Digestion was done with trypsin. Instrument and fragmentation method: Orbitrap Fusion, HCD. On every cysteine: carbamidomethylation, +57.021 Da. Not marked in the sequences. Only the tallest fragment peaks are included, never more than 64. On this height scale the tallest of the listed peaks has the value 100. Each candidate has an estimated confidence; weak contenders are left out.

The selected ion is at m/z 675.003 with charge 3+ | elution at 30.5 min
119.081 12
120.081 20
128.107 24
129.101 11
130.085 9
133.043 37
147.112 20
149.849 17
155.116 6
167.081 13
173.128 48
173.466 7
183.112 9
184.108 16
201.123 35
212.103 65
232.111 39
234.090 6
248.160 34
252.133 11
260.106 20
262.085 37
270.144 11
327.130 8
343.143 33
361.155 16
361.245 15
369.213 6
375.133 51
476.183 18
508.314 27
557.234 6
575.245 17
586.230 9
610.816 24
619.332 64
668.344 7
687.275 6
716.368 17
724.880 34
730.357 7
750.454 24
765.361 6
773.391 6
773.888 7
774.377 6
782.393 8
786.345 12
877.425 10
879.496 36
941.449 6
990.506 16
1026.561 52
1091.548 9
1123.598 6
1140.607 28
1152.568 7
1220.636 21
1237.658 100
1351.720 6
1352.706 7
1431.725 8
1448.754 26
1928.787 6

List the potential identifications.
VTCVDPNPNFEK[GG]FLTK
Conf.: 99%

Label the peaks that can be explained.
120.08 Imm-F
129.10 y1-H2O
130.09 y1-NH3
133.04 Imm-C(cam)
147.11 y1
173.13 a2
183.11 b2-H2O
184.11 int PN-CO
201.12 b2
212.10 int PN
232.11 int CV-CO
234.09 int TC-CO
248.16 y2
260.11 int CV
262.09 int TC
327.13 int DPN
343.14 b3-H2O
361.16 b3
361.25 y3
375.13 int CVD
476.18 int TCVD
508.31 y4
557.23 b5-H2O
575.25 b5
610.82 y9-NH3^2+
619.33 y9^2+
716.37 y11-NH3^2+
724.88 y11^2+
730.36 int PNFEK[GG]
750.45 y5
773.39 y12-H2O^2+
773.89 y12-NH3^2+
782.39 y12^2+
786.35 b7
877.43 int PNFEK[GG]F
879.50 y6
1026.56 y7
1140.61 y8
1220.64 y9-NH3
1237.66 y9
1431.73 y11-NH3
1448.75 y11

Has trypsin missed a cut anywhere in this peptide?
No, none.

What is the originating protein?
Thiol S-methyltransferase TMT1B (Tmt1b, Q9DD20), residues 94 to 109.